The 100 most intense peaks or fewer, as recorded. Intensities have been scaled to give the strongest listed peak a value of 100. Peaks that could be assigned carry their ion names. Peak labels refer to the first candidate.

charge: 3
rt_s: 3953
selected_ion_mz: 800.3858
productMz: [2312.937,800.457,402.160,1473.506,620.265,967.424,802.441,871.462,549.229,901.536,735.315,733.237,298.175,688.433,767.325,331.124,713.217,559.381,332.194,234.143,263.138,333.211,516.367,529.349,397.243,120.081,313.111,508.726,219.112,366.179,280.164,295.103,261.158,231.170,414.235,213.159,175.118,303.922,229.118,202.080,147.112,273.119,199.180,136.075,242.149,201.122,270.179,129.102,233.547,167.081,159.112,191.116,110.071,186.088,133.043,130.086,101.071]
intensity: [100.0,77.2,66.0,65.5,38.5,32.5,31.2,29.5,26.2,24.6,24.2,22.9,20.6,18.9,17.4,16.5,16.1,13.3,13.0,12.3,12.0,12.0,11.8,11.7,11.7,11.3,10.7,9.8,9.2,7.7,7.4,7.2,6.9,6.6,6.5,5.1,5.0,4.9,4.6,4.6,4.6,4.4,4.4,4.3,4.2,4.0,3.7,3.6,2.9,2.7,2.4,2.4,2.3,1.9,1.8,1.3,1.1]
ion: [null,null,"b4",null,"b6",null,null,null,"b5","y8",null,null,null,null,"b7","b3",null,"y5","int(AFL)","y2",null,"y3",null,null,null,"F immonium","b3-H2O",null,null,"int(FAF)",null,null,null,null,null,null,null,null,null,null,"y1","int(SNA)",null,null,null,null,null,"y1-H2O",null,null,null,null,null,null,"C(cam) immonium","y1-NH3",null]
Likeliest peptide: (ac)-SSNAFAFLVDDC(cam)ENVELLVSK
How sure: 0.99
Alternative assignments: none close
Modified residues: acetylation on the N-terminus and carbamidomethylation on C12
Chemical formula: C105H163N25O37S
Mass error: -0.3 ppm
Explained intensity: 32%
Bond coverage: 10 of 20
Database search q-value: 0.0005
Measured neutral mass: 2398.136 Da
Residues whose order the peaks leave open: S1-N3, L8-E13, N14-E16

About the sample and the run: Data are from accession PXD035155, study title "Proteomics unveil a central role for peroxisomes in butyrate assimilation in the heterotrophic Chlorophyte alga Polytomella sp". Sample: Polytomella sp. SAG 198.80. Sample details: strain: SAG 198.80; material: cells; medium: HAP medium with acetate (1 gC/L); time: exponential growth phase. Peptides were generated by digestion with trypsin. Instrument | Q Exactive HF.